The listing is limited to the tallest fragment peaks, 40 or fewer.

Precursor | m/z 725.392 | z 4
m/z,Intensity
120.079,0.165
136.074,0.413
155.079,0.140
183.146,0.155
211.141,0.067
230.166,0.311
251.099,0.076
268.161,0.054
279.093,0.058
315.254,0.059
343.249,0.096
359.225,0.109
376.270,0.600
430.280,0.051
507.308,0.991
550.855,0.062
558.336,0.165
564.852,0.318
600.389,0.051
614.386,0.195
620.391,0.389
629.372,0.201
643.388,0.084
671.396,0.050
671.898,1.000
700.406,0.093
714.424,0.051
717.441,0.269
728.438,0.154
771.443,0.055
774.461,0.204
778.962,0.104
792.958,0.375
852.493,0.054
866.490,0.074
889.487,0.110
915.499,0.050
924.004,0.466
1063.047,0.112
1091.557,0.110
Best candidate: [+229.1629]-ISQAAAK[+229.1629]VDIEFDYDGPLMK[+229.1629]
Chance of being right: 99%
Other contenders: none close
Mods: a TMT 6/10/11-plex tag on the N-terminus, a TMT 6/10/11-plex tag on K7 and a TMT 6/10/11-plex tag on K20; Calculated monoisotopic mass: 2897.5817 Da; Explained intensity: 95%; Protein: 4-aminobutyrate aminotransferase, mitochondrial (Abat, P61922); Location: 28-47; Protein's organism: Mus musculus; Termini: one end was not made by the enzyme; Stretches of unproven order: none
Annotated peaks:
m/z 120.079: immonium F
m/z 136.074: immonium Y
m/z 155.079: internal GP
m/z 183.146: internal PL-CO
m/z 211.141: internal PL
m/z 230.166: intact tag
m/z 251.099: internal DY-CO
m/z 268.161: internal GPL
m/z 279.093: internal DY
m/z 315.254: a1
m/z 343.249: b1
m/z 359.225: y4^2
m/z 376.270: y1
m/z 430.280: b2
m/z 507.308: y2
m/z 558.336: b3
m/z 564.852: b7^2
m/z 614.386: b8^2
m/z 620.391: y3
m/z 629.372: b4
m/z 643.388: internal AK[+229.1629]VD
m/z 671.898: b9^2
m/z 700.406: b5
m/z 717.441: y4
m/z 728.438: b10^2
m/z 771.443: b6
m/z 774.461: y5
m/z 792.958: b11^2
m/z 866.490: b12^2
m/z 889.487: y6
m/z 915.499: b13-NH3^2
m/z 924.004: b13^2
m/z 1063.047: b15^2
m/z 1091.557: b16^2

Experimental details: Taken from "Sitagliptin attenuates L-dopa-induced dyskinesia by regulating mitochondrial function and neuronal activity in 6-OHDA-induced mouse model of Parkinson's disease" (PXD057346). This one is from Mus musculus. Digest: trypsin. Acquired on Orbitrap Exploris 240 with HCD.